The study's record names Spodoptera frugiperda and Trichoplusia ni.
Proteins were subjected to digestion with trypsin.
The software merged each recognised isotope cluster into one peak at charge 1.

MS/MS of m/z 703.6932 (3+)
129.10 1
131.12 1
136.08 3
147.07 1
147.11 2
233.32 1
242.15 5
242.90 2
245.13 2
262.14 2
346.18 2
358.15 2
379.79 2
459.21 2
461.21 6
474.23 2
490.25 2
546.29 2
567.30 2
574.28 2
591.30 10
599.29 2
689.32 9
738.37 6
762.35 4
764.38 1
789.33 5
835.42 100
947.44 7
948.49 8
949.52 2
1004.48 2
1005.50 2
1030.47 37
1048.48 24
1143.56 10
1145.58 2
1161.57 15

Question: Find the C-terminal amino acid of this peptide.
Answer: The residue is lysine (K).

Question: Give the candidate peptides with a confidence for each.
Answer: IQGYHYGQTIIPFTDLDK, probability 0.99

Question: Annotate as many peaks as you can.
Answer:
147.11,y1
262.14,y2
490.25,y4
591.30,y5
738.37,y6
835.42,y7
948.49,y8
242.15,b2
599.29,b5
762.35,b6
947.44,b8
474.23,b8 2+
1048.48,b9
1161.57,b10
129.10,y1-H2O
1030.47,b9-H2O
1143.56,b10-H2O
245.13,internal PF
346.18,internal PFT
358.15,internal GYH
461.21,internal PFTD
574.28,internal PFTDL
689.32,internal PFTDLD
136.08,imm. Y

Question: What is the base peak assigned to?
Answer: m/z 835.42 = y7; the last 7 residues (PFTDLDK), charge 1+.

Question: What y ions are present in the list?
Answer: y1, y2, y4, y5, y6, y7 and y8.

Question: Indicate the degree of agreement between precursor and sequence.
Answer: theoretical_mz=703.6932; error=0.0 ppm.